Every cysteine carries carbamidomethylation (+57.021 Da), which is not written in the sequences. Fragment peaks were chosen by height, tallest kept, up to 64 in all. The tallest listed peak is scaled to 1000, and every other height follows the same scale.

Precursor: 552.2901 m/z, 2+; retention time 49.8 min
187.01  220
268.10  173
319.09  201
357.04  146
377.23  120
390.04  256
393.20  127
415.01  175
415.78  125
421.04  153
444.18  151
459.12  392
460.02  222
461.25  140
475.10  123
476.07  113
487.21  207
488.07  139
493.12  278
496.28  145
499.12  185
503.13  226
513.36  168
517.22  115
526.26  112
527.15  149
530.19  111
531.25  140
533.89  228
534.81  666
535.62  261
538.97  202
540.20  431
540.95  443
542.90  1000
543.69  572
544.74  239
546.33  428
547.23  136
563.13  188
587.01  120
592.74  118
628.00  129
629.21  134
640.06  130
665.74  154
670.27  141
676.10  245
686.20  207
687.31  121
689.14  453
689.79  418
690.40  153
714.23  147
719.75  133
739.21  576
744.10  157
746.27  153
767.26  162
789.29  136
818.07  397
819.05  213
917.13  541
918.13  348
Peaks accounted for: 319.09 (y3 +GDK), 390.04 (y4 +A), 503.13 (y5 +L), 689.14 (y6 +W), 818.07 (y7 +E), 917.13 (y8 +V), 459.12 (y8(2+)), 187.01 (b2 +VS), 415.01 (b4 +VE), 714.23 (b6 +WL), 268.10 (b3-H2O), 767.26 (b7-H2O), 542.90 (precursor-H2O(2+)), 819.05 (y7 M+1), 918.13 (y8 M+1)
First choice: VSVEWLAGDK, probability 98%
Precursor mass error: -0.2 ppm
Share of listed intensity explained: 32%
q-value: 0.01
Observed mass: 1102.566 Da

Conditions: Peptides were generated by digestion with trypsin. Fragmentation method: CID. Fragments were measured at unit resolution, so match them within 0.5 m/z.